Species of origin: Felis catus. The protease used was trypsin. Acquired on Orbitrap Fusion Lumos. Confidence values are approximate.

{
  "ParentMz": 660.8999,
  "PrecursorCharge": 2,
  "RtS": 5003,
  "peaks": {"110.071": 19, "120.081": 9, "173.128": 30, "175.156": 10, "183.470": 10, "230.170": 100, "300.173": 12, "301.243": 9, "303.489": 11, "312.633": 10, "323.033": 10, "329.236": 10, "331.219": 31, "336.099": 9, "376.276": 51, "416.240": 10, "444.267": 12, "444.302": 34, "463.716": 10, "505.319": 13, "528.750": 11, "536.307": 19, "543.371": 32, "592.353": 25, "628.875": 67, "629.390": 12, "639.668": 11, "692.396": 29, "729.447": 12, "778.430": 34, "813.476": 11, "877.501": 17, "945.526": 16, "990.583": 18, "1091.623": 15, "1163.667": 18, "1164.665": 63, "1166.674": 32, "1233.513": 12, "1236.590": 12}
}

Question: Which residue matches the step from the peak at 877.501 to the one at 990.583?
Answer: The gap equals 113.082 and corresponds to leucine or isoleucine (L/I), which has a residue mass of 113.084.

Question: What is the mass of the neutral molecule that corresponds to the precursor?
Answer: It is 1319.785 Da, since (m/z − 1.00728) × 2 gives that value.

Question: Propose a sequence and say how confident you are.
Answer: (+229.16)-TLVWSEK(+229.16) - firm

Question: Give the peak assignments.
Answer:
tag ion: 230.170
b1: 331.219
y1: 376.276
b2: 444.302
y2: 505.319
b3: 543.371
y3: 592.353
b4: 729.447
y4: 778.430
y5: 877.501
b6: 945.526
y6: 990.583

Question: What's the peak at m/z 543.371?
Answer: At m/z 543.371: b3, corresponding to the first 3 residues (TLV), charge 1+.